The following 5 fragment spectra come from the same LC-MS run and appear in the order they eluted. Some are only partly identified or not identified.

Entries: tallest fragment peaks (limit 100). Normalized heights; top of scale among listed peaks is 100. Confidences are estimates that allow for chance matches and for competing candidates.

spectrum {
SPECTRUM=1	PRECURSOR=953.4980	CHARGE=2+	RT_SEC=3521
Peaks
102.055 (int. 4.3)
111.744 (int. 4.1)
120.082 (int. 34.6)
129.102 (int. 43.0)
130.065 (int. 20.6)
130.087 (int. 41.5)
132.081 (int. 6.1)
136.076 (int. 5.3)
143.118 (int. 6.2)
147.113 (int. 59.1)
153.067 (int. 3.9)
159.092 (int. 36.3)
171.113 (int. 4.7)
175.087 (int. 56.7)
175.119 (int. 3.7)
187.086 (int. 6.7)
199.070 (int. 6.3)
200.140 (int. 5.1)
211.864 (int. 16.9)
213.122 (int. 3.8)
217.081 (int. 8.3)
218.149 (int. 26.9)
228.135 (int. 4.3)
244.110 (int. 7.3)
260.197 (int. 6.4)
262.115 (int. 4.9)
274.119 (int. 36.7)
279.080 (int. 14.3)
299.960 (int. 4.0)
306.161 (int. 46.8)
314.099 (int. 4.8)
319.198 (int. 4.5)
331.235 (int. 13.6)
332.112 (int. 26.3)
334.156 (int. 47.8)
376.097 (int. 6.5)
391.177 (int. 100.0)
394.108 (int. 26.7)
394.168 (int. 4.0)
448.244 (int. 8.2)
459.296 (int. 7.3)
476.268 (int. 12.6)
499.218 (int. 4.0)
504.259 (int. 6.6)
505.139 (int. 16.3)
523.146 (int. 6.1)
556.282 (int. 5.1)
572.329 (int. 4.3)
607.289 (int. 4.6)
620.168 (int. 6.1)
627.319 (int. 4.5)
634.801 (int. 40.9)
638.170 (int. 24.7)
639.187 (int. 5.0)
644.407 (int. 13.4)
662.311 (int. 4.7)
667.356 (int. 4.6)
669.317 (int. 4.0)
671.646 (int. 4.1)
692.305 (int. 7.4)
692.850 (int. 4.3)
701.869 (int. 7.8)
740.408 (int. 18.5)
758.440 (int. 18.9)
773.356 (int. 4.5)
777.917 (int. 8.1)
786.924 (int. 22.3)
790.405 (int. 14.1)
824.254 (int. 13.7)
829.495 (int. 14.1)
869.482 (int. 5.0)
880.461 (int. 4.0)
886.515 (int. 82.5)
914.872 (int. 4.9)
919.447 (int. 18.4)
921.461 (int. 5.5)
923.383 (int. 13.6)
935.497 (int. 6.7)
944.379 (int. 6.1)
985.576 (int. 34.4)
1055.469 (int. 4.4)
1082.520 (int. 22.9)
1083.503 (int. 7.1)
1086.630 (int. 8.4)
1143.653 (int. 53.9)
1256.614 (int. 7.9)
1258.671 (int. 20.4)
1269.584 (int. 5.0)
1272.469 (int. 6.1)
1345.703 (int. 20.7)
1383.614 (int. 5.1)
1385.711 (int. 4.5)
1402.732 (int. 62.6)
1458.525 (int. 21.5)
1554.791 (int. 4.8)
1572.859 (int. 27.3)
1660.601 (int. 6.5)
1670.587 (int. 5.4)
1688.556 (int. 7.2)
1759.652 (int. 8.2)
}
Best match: FWGLGSDGTVGANK[Carbamidomethyl]QAIK
Est. probability: 90%
Fragment annotation: 120.08 is immonium F, 129.10 is y1-H2O+, 130.09 is y1-NH3+, 143.12 is internal-GL-CO, 147.11 is y1+, 159.09 is immonium W, 171.11 is internal-GL, 228.14 is internal-GLG, 244.11 is internal-WG, 260.20 is y2+, 306.16 is a2+, 331.24 is y3+, 334.16 is b2+, 391.18 is b3+, 459.30 is y4+, 476.27 is a4+, 504.26 is b4+, 572.33 is y11++, 644.41 is y5+, 701.87 is y14++, 758.44 is y6+, 777.92 is y16-H2O++, 786.92 is y16++, 829.50 is y7+, 869.48 is y8-NH3+, 886.52 is y8+, 985.58 is y9+, 1086.63 is y10+, 1143.65 is y11+, 1258.67 is y12+, 1345.70 is y13+, 1385.71 is y14-NH3+, 1402.73 is y14+, 1572.86 is y16+

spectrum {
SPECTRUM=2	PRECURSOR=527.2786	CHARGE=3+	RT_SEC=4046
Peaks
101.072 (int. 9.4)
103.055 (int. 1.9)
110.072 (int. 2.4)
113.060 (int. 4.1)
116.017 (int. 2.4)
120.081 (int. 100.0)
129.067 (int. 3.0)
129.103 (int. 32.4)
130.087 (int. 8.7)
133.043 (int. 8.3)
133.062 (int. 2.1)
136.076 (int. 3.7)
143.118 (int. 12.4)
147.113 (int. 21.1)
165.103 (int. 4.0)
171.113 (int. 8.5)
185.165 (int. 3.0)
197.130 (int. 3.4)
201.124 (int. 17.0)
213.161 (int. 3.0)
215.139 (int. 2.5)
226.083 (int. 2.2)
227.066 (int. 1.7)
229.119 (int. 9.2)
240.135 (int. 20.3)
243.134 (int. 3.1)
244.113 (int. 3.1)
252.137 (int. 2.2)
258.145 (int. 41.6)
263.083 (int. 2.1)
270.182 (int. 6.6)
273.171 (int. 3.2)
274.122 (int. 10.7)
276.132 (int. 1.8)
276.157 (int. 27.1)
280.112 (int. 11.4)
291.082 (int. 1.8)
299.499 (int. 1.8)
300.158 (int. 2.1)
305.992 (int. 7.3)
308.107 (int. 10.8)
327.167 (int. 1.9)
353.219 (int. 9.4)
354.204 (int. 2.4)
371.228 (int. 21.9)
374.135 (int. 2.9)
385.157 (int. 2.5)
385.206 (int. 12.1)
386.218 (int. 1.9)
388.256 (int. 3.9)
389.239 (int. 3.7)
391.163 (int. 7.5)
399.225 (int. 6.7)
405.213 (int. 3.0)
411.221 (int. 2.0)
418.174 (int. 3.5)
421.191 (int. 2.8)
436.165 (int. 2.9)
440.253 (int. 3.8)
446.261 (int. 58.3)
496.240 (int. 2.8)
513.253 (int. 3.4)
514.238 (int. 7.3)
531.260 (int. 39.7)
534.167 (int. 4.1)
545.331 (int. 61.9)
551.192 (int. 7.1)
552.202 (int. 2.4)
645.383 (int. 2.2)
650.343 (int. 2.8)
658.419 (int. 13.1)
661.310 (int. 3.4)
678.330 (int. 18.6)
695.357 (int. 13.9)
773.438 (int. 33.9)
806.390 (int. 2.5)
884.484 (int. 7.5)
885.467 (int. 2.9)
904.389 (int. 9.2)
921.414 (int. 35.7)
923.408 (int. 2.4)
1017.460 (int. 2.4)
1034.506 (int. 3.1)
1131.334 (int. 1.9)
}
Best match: KEIC[Carbamidomethyl]FQDIVGIEK at M+1
Est. probability: 99%
Fragment annotation: 101.07 is immonium Q, 120.08 is immonium F, 129.10 is y1-H2O+, 130.09 is y1-NH3+, 133.04 is immonium C(cam), 143.12 is internal-GI-CO, 147.11 is y1+, 171.11 is internal-GI, 185.17 is internal-IV-CO, 201.12 is internal-DI-CO, 213.16 is internal-IV, 215.14 is internal-EI-CO, 229.12 is internal-DI, 240.14 is b2-H2O+, 243.13 is internal-EI, 258.15 is b2+, 270.18 is internal-IVG, 273.17 is y5++, 274.12 is internal-IC[Carbamidomethyl], 276.16 is y2+, 280.11 is internal-C[Carbamidomethyl]F-CO, 300.16 is internal-GIE, 308.11 is internal-C[Carbamidomethyl]F, 353.22 is b3-H2O+, 354.20 is b3-NH3+, 371.23 is b3+, 385.21 is internal-DIVG, 389.24 is y3+, 391.16 is internal-FQD, 399.23 is internal-VGIE, 421.19 is internal-IC[Carbamidomethyl]F, 436.17 is internal-C[Carbamidomethyl]FQ, 446.26 is y4+, 513.25 is b4-H2O+, 514.24 is b4-NH3+, 531.26 is b4+, 545.33 is y5+, 551.19 is internal-C[Carbamidomethyl]FQD, 658.42 is y6+, 661.31 is b5-NH3+, 678.33 is b5+, 773.44 is y7+, 806.39 is b6+, 884.48 is y8-NH3+, 904.39 is b7-NH3+, 921.41 is b7+, 1017.46 is b8-NH3+, 1034.51 is b8+

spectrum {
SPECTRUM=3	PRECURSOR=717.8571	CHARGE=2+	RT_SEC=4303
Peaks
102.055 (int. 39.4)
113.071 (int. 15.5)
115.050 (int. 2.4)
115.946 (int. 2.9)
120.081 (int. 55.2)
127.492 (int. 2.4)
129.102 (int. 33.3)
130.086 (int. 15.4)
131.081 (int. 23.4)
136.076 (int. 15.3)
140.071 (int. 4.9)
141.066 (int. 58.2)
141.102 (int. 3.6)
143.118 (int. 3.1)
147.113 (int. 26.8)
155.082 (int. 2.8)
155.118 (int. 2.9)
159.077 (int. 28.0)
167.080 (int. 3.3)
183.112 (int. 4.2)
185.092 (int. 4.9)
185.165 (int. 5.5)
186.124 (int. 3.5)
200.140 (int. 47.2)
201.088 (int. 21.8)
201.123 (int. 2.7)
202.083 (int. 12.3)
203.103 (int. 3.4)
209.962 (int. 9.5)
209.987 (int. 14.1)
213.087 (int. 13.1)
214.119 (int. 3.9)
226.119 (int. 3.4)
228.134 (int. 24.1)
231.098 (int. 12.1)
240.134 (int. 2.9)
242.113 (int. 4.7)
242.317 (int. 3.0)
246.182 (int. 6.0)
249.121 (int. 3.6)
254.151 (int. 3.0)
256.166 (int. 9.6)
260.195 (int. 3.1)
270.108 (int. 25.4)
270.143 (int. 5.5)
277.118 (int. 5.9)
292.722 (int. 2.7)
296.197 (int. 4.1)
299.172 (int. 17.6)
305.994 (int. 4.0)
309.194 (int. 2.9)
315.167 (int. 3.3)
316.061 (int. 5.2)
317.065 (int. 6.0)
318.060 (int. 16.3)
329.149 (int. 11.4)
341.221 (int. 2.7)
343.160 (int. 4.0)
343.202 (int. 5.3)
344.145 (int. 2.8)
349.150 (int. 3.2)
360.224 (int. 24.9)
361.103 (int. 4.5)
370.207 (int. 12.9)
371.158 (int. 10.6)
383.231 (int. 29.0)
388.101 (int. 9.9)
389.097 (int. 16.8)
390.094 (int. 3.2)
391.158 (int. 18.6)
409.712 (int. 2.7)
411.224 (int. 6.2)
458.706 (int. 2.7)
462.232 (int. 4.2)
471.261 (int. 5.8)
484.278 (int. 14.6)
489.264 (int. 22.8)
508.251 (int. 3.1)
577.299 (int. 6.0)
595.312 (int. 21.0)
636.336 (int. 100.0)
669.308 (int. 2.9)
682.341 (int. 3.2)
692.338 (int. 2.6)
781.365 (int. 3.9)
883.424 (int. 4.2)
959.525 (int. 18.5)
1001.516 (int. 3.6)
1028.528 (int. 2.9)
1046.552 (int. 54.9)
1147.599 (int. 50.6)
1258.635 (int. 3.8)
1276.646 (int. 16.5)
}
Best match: GTETSD[Dehydrated]LIFENVK
Est. probability: 85%
Competing matches: another sequence or form, probability 15%
Fragment annotation: 102.06 is immonium E, 120.08 is immonium F, 129.10 is y1-H2O+, 130.09 is y1-NH3+, 131.08 is a2+, 141.07 is b2-H2O+, 147.11 is y1+, 159.08 is b2+, 186.12 is internal-NV-CO, 203.10 is internal-TE-CO, 213.09 is internal-TE-H2O, 214.12 is internal-NV, 231.10 is internal-TE, 246.18 is y2+, 249.12 is internal-FE-CO, 270.11 is b3-H2O+, 277.12 is internal-FE, 343.16 is internal-ENV, 343.20 is y3-NH3+, 360.22 is y3+, 371.16 is b4-H2O+, 411.22 is internal-SD[Dehydrated]LI, 471.26 is y4-H2O+, 489.26 is y4+, 636.34 is y5+, 781.37 is b8-H2O+, 959.53 is y8+, 1046.55 is y9+, 1147.60 is y10+, 1258.64 is y11-H2O+, 1276.65 is y11+

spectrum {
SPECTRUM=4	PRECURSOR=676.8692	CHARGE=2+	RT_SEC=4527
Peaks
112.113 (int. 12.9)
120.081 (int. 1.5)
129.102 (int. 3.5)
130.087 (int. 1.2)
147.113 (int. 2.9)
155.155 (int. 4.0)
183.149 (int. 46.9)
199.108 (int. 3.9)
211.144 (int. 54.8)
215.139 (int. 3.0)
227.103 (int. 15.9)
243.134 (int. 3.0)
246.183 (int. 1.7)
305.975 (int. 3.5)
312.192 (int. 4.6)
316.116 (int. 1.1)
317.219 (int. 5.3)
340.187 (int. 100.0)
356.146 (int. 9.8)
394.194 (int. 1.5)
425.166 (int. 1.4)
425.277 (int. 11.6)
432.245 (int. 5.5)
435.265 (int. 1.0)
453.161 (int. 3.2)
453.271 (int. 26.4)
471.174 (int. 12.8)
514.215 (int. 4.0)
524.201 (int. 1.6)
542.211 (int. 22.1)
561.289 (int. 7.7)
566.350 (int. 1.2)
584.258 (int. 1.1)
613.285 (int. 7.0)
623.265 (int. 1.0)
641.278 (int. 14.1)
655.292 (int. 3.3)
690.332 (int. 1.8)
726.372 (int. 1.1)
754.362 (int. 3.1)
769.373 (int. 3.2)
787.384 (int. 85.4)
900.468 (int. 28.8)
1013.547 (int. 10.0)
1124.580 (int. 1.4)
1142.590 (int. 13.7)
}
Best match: [Delta:H(2)C(2)]-LAEIIPEEDAVK
Est. probability: 80%
Competing matches: another sequence or form, probability 20%
Fragment annotation: 112.11 is a1+, 129.10 is y1-H2O+, 130.09 is y1-NH3+, 147.11 is y1+, 183.15 is a2+, 199.11 is internal-PE-CO, 211.14 is b2+, 215.14 is internal-EI-CO, 227.10 is internal-PE, 243.13 is internal-EI, 246.18 is y2+, 312.19 is a3+, 316.12 is internal-EDA, 317.22 is y3+, 340.19 is b3+, 356.15 is internal-PEE, 394.19 is y7++, 425.28 is a4+, 432.25 is y4+, 435.27 is b4-H2O+, 453.27 is b4+, 471.17 is internal-PEED, 542.21 is internal-PEEDA, 561.29 is y5+, 566.35 is b5+, 641.28 is internal-PEEDAV, 690.33 is y6+, 769.37 is y7-H2O+, 787.38 is y7+, 900.47 is y8+, 1013.55 is y9+, 1124.58 is y10-H2O+, 1142.59 is y10+

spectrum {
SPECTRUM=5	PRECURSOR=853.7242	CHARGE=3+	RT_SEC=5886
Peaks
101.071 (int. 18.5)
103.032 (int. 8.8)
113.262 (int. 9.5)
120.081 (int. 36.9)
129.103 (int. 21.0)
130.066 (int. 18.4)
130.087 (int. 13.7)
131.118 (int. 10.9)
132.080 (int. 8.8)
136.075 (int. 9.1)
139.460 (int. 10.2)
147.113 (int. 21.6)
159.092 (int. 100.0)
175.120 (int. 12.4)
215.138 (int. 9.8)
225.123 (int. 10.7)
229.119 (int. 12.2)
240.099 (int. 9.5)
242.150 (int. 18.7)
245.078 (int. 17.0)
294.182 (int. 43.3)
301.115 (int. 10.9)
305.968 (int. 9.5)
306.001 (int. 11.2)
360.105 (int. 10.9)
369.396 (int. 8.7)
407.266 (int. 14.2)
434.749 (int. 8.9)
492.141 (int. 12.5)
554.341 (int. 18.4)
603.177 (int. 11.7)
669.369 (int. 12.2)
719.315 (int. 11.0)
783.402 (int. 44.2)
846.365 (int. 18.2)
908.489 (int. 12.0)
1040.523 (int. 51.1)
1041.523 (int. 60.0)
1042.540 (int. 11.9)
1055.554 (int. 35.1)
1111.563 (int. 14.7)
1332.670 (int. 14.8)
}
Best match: IQSC[Carbamidomethyl]EDLLDDEQAWANDFLFK at M+2
Est. probability: 98%
Fragment annotation: 101.07 is immonium Q, 120.08 is immonium F, 129.10 is y1-H2O+, 130.09 is y1-NH3+, 147.11 is y1+, 159.09 is immonium W, 225.12 is b2-NH3+, 229.12 is internal-DL, 242.15 is b2+, 245.08 is internal-ED, 294.18 is y2+, 301.12 is internal-AND, 360.11 is internal-DDE, 407.27 is y3+, 492.14 is internal-SC[Carbamidomethyl]ED, 554.34 is y4+, 669.37 is y5+, 783.40 is y6+, 846.37 is b7+, 1040.52 is y8+, 1041.52 is y8+ isotope, 1111.56 is y9+

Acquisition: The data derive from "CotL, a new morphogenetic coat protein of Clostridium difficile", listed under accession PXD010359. The material is from Clostridioides difficile 630. Conditions of this sample: strain: 630; material: spores; extract: total spore proteins, urea 8 M. Protease used: trypsin. Peptides were fragmented with HCD and the spectra were recorded on Q Exactive HF.